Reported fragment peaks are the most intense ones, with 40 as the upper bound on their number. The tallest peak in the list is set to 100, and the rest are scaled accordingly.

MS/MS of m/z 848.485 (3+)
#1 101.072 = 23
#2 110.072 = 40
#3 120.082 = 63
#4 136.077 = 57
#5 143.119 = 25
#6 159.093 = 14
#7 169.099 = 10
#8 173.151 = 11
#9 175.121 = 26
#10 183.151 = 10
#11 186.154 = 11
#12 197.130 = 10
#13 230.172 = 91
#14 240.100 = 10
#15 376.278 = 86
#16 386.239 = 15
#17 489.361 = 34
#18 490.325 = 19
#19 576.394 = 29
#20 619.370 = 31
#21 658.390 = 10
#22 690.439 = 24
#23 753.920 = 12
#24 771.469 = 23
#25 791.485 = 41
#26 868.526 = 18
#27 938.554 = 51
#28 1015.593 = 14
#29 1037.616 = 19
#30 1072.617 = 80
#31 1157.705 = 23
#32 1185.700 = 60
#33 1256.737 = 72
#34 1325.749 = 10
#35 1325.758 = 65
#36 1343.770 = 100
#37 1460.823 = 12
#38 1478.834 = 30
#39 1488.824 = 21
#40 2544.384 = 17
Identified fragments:
376.278 y1
489.361 y2
576.394 y3
690.439 y4
791.485 y5
938.554 y6
1037.616 y7
658.390 b4
771.469 b5
386.239 b5^2
868.526 b6
1015.593 b7
1072.617 b8
1185.700 b9
1256.737 b10
1343.770 b11
753.920 b12^2
1325.749 b11-H2O
1488.824 b12-H2O
1157.705 a9
120.082 imm(F)
136.077 imm(Y)
230.172 cleaved tag
Match: (tmt)-RANSLPFGLASYVFTNSLK(tmt)
Assignment confidence: 99%
PTMs: a TMT 6/10/11-plex tag on the N-terminus and a TMT 6/10/11-plex tag on K19
Matched intensity: 72%
Protein's organism: Cupriavidus necator

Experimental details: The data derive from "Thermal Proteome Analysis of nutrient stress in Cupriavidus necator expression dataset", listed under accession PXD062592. Derived from Cupriavidus necator H16. Recorded for this sample: strain: H16; material: cells. The proteins had been digested by trypsin. The experiment used Q Exactive as its mass spectrometer. Fragment peaks have been charge-reduced to 1+ wherever their charge could be determined.